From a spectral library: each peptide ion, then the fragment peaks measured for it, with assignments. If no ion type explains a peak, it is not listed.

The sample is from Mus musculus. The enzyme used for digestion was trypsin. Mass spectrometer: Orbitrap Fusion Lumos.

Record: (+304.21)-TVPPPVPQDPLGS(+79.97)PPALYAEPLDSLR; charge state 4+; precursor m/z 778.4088
136.076	12	imm Y
175.119	8	y1
183.149	4	PL-28 internal
195.113	4	PP internal
211.144	3	PL internal
226.118	5	PQ internal
235.107	3	YA internal
294.181	5	VPP internal
305.214	4	intact tag
326.171	3	DPL internal
341.145	15	PQD internal
350.703	4	y6^2
375.235	18	y3
379.234	3	PPAL internal
391.234	16	VPPP internal
406.262	17	b1
477.336	6	a2
487.320	10	b2-18
490.262	6	y4
505.331	100	b2
551.283	5	PQDPL internal
602.383	37	b3
603.345	4	y5
699.436	17	b4
700.399	55	y6
796.489	10	b5
829.440	15	y7
867.561	4	a6
895.557	15	b6
900.478	29	y8
1063.541	28	y9
1176.625	12	y10
1247.661	5	y11
1344.713	15	y12
1441.768	20	y13
1567.809	7	y15-98
1777.948	10	y17-98
ID confidence: 99%

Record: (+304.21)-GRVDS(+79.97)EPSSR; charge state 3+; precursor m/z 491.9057
112.087	10	imm R-17
158.092	12	y1-17
175.119	40	y1
245.124	9	y2-17
259.672	13	b2^2
305.214	9	intact tag
428.225	8	y4-18
429.208	12	y4-17
446.235	100	y4
501.309	13	b2-17
557.267	11	y5-18
575.277	15	y5
644.299	39	y6-98
732.432	51	b4
759.326	20	y7-98
801.454	30	b5-98
858.393	16	y8-98
930.495	28	b6-98
1473.701	11	p
ID confidence: 99%

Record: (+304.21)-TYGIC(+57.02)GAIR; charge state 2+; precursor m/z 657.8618
136.075	13	imm Y
158.092	14	y1-17
175.119	100	y1
271.174	23	y2-17
288.203	9	y2
305.214	43	intact tag
406.262	33	b1
416.261	18	y4
559.264	10	y5-17
569.325	12	b2
576.291	14	y5
626.346	54	b3
648.855	10	p-18^2
711.437	10	a4
739.430	36	b4
746.396	26	y7
899.459	10	b5
909.460	49	y8
956.482	21	b6
999.522	12	a7
1027.517	43	b7
ID confidence: 99%

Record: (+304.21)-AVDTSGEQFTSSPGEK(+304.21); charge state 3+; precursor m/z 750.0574
120.080	16	imm F
159.076	6	GE-28 internal
187.071	14	GE internal
240.098	6	EQ-18 internal
258.107	7	EQ internal
305.214	42	intact tag
367.722	25	y4^2
376.251	14	b1
451.319	100	y1
475.319	12	b2
562.351	13	a3
580.362	42	y2
590.346	30	b3
637.383	30	y3
673.383	7	b4-18
691.394	30	b4
734.436	78	y4
778.426	30	b5
821.467	14	y5
835.447	27	b6
908.500	8	y6
936.494	10	a7
964.489	42	b7
1009.547	7	y7
1092.547	27	b8
ID confidence: 99%